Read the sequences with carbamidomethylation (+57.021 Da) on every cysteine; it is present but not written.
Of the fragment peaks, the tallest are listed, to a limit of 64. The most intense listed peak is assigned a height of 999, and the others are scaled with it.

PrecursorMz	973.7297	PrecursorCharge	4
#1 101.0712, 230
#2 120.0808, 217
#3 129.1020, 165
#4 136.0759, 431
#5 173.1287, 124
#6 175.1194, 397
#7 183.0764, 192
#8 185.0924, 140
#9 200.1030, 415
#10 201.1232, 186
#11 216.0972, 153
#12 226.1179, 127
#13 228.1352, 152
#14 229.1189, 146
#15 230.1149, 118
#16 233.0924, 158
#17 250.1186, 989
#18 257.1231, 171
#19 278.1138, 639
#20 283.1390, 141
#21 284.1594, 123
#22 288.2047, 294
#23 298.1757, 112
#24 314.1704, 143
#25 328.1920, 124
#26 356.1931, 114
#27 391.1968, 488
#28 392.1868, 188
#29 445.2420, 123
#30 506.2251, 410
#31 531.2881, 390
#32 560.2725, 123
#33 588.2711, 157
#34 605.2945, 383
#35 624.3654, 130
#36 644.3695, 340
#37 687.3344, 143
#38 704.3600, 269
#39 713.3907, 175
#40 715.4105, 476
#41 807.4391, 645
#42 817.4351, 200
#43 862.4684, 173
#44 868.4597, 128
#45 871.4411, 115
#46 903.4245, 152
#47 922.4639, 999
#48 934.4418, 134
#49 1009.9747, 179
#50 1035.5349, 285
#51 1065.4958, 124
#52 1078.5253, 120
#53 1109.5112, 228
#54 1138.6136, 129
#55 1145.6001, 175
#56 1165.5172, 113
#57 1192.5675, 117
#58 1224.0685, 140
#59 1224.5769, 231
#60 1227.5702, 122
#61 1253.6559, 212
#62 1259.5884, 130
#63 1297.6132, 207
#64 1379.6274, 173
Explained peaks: y1 +R at 175.1194, y2 +L at 288.2047, y4 +NE at 531.2881, y5 +L at 644.3695, y6 +Y at 807.4391, y7 +D at 922.4639, y8 +I at 1035.5349, y10 +DM[+15.9949] at 1297.6132, y16++ at 1009.9747, y18++ +AQ at 1109.5112, y20++ +TQ at 1224.0685, y21++ +A at 1259.5884, b2 +NY at 278.1138, b3 +L at 391.1968, b4 +D at 506.2251, b5 +V at 605.2945, b6 +V at 704.3600, b7 +L at 817.4351, y5-NH3++ at 314.1704, y17-NH3++ at 1065.4958, b5-NH3 at 588.2711, b6-NH3 at 687.3344, a2 at 250.1186, TV-CO internal at 173.1287, QA internal at 200.1030, TV internal at 201.1232, VQ internal at 228.1352, LD internal at 229.1189, TQ internal at 230.1149, QQ internal at 257.1231, VQQ internal at 356.1931, Imm-Q at 101.0712, Imm-Y at 136.0759, y20++ 13C at 1224.5769
Match: NYLDVVLTTVQQATQAQVDKTDYDM[+15.9949]IDYLNELR
Probability correct: 0.99
Alternatives: nothing close
PTMs: oxidation on M25
Molecular formula: C169H267N43O60S
Error: +0.3 ppm
Explained intensity: 69%
Source protein: Importin N-terminal domain-containing protein (DPMN_172139, A0A9D4IFS8)
Measured neutral mass: 3890.890 Da
Order taken from the database: N1-Y2, T8-Q12, T14-Q15, A16-Q17, V18-Y23, D24-M25, N30-E31

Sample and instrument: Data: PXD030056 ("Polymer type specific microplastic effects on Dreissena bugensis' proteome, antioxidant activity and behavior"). The sample material stems from Dreissena rostriformis bugensis. Enzyme: trypsin. For these measurements the instrument was Q Exactive HF-X.